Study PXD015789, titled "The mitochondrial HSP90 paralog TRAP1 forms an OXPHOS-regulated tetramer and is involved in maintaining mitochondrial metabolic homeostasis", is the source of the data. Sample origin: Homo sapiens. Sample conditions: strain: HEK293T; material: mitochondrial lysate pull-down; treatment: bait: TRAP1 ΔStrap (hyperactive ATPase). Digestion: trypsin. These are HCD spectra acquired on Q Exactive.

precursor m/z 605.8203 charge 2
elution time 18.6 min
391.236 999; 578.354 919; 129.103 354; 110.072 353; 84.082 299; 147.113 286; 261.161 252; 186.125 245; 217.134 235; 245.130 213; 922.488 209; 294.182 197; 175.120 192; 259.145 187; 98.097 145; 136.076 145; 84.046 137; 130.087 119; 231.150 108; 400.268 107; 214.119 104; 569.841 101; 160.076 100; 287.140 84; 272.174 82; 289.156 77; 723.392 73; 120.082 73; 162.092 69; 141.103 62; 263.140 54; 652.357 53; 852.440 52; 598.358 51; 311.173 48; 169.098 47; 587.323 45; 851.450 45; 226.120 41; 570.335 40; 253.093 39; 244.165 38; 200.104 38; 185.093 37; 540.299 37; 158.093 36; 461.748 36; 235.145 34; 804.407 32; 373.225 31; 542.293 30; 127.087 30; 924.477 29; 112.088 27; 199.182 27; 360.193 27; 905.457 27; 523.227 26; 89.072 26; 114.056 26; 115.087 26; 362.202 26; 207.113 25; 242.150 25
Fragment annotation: immonium Q-NH3 84.046, immonium K-NH3 84.082, immonium H 110.072, immonium R-NH3 112.088, immonium Y 136.076, y1-NH3 158.093, a1 162.092, y1 175.120, a2 261.161, y2 272.174, b2 289.156, b3 360.193, y6²⁺ 362.202, y3 400.268, y8²⁺ 461.748, y5 652.357, y6 723.392, y7 851.450, y8-NH3 905.457, y8 922.488
Top hit: [Delta:H(2)C(2)]-YVAQAHDKPR
Confidence in the match: strong
Also possible: nothing close
Mods: an acetaldehyde adduct on the N-terminus
Mass error: +0.5 ppm
Bond coverage: 7 of 9
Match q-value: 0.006
Source protein: Heat shock protein 75 kDa, mitochondrial (TRAP1, Q12931)
Location: 317-326
Protein's organism: Homo sapiens
Observed mass: 1209.626 Da
Order taken from the database: Y1-V2, H6-D7